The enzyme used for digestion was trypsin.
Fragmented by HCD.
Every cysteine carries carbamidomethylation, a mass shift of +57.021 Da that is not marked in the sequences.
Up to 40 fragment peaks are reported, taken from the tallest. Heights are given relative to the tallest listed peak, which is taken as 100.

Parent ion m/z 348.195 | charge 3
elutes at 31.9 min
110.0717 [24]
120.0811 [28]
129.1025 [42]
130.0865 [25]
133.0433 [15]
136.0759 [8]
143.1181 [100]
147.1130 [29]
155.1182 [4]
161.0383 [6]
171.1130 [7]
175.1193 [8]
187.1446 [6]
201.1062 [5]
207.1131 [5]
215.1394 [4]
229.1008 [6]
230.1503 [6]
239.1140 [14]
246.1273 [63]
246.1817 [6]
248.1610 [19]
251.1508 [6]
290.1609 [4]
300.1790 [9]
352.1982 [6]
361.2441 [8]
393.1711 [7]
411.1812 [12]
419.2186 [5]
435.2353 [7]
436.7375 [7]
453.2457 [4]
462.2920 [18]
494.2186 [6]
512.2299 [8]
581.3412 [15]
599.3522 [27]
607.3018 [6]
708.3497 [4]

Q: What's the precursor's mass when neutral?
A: Multiplying (m/z − 1.00728) by 3 gives a neutral mass of 1041.563 Da.

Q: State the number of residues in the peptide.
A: Residues: 9.

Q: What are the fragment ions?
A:
- 147.1130: y1 +K
- 248.1610: y2 +T
- 361.2441: y3 +L
- 462.2920: y4 +T
- 599.3522: y5 +H
- 300.1790: y5++
- 436.7375: y7++ +CI
- 171.1130: b2 +GI
- 129.1025: y1-H2O
- 130.0865: y1-NH3
- 230.1503: y2-H2O
- 581.3412: y5-H2O
- 143.1181: a2
- 187.1446: internal TL-CO
- 215.1394: internal TL
- 239.1140: internal HT
- 251.1508: internal IH
- 352.1982: internal IHT
- 411.1812: internal CIH
- 453.2457: internal HTLT
- 512.2299: internal CIHT
- 110.0717: imm H
- 133.0433: imm C(cam)

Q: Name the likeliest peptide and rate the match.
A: GICIHTLTK [high, 99%]